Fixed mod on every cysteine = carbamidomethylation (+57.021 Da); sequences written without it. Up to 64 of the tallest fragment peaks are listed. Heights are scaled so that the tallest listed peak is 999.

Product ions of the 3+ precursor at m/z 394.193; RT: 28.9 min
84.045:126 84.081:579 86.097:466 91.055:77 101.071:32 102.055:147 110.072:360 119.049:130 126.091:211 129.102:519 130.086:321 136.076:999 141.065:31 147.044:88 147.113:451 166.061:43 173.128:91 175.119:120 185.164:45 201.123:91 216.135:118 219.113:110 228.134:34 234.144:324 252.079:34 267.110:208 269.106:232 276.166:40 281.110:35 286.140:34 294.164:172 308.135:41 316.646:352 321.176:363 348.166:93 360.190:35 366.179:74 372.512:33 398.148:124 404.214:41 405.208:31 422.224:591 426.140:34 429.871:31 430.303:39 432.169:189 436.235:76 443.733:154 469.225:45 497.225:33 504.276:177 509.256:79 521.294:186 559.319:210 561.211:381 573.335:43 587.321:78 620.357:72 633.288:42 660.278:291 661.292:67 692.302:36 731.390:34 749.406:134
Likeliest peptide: YMHEVVTSSK, secure, 99%
Modified residues: none
Explained intensity: 71%
Precursor neutral mass: 1179.557 Da
Fragment matches:
ion	m/z
y1+	147.113
y2+	234.144
y3+	321.176
y4+	422.224
y5+	521.294
y6+	620.357
y7+	749.406
y8++	443.733
y9++	509.256
b3+	432.169
b4+	561.211
b4++	281.110
b5+	660.278
y1-H2O+	129.102
y1-NH3+	130.086
y2-H2O+	216.135
y4-H2O+	404.214
y7-H2O+	731.390
int VT-CO	173.128
int VT	201.123
int HE	267.110
int MH	269.106
int HEV-H2O	348.166
int HEV	366.179
int MHE	398.148
imm. E-H2O	84.045
imm. K-NH3	84.081
imm. E	102.055
imm. H	110.072
imm. Y	136.076

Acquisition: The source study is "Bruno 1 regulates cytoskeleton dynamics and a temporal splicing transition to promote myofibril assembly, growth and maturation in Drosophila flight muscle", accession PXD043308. Sampled organism(s): Drosophila melanogaster. The sample: material: flight muscle. enzyme=trypsin. Instrument used: Q Exactive HF. Fragmentation used: HCD.